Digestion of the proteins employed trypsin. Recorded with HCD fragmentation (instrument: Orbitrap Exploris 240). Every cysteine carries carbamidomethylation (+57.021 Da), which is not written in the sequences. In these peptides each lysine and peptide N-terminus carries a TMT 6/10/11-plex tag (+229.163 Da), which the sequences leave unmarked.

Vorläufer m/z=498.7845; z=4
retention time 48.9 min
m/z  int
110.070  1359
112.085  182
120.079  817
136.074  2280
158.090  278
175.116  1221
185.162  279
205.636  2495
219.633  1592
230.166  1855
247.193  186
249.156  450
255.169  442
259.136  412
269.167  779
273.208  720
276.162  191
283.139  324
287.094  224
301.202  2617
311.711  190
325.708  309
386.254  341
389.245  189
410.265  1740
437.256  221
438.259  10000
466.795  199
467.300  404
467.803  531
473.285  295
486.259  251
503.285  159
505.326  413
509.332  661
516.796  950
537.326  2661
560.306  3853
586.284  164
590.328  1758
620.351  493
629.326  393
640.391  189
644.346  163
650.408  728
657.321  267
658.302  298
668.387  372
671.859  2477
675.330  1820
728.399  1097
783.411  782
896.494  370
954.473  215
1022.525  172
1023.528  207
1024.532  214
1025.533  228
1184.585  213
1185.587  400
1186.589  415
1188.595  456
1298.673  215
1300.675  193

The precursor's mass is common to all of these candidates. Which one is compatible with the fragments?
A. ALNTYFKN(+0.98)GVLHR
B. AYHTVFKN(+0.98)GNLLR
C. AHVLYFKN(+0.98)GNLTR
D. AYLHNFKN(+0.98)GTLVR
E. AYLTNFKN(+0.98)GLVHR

Candidate C: AHVLYFKN(+0.98)GNLTR. Count of matched b and y ions: 2 for A, 2 for B, 17 for C, 2 for D and 2 for E.

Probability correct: 0.99
Fragment matches: [(175.116, "y1+"), (276.162, "y2+"), (389.245, "y3+"), (503.285, "y4+"), (560.306, "y5+"), (675.330, "y6+"), (516.796, "y7++"), (590.328, "y8++"), (671.859, "y9++"), (728.399, "y10++"), (301.202, "b1+"), (438.259, "b2+"), (219.633, "b2++"), (537.326, "b3+"), (269.167, "b3++"), (650.408, "b4+"), (325.708, "b4++"), (158.090, "y1-NH3+"), (259.136, "y2-NH3+"), (486.259, "y4-NH3+"), (657.321, "y6-H2O+"), (658.302, "y6-NH3+"), (273.208, "a1+"), (410.265, "a2+"), (509.332, "a3+"), (287.094, "int N(+0.98)GN"), (473.285, "int KN(+0.98)"), (505.326, "int FK"), (620.351, "int FKN(+0.98)"), (644.346, "int KN(+0.98)GN"), (668.387, "int YFK"), (783.411, "int YFKN(+0.98)"), (110.070, "immonium H"), (112.085, "immonium R-NH3"), (120.079, "immonium F"), (136.074, "immonium Y"), (230.166, "intact tag")]